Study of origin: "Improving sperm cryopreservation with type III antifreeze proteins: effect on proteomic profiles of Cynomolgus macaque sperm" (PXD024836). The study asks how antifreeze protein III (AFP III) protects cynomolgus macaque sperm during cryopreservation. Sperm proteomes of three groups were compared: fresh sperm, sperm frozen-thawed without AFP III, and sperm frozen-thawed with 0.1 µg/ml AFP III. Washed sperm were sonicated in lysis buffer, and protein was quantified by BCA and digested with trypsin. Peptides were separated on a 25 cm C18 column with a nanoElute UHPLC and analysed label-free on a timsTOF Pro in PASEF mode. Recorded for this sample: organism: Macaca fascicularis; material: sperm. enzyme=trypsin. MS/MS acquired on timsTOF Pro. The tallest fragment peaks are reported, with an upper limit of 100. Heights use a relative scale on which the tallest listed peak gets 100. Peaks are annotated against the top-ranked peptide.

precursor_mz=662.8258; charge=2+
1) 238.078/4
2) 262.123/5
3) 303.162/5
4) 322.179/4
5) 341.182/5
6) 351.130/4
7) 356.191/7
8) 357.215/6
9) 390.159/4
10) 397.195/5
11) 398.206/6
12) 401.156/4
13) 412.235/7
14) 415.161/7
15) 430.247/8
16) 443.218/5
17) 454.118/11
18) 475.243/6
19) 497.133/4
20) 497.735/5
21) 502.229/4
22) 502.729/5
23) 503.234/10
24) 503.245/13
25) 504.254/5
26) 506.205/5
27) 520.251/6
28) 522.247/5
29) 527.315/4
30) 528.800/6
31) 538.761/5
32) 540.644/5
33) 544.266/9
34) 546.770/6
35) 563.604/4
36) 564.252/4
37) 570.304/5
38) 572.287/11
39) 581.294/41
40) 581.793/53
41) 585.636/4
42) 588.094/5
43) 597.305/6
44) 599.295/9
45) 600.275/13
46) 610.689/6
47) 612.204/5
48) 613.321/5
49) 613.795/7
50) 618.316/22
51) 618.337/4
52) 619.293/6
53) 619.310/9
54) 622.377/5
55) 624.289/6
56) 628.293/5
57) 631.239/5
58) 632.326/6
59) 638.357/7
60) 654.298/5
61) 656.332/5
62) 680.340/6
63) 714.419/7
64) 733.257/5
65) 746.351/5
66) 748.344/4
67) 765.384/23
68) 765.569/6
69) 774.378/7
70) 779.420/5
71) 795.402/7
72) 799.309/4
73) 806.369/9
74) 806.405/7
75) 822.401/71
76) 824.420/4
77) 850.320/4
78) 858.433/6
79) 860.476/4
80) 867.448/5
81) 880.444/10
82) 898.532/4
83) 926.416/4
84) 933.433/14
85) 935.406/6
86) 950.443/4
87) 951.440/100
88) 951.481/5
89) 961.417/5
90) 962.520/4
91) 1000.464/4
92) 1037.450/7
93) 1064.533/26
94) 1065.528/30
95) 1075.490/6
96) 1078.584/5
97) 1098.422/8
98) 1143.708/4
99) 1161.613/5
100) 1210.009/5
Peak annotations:
618.316 → y5
765.384 → y6
822.401 → y7
951.440 → y8
1064.533 → y9
581.294 → y10(2+)
503.245 → b4
806.405 → b7
502.229 → y4-NH3
748.344 → y6-NH3
933.433 → y8-H2O
572.287 → y10-H2O(2+)
356.191 → b3-H2O
581.793 → y10(2+) M+1
1065.528 → y9 M+1
Top candidate: YPLEGFVTENR
Posterior probability: 99%
Not ruled out: none close
Elemental formula: C60H89N15O19; Monoisotopic mass: 1323.6459 Da; Matched intensity: 47%; Cleavages seen: 7 of 10; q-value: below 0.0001; Neutral mass: 1323.637 Da; Residues whose order the peaks leave open: T8-R11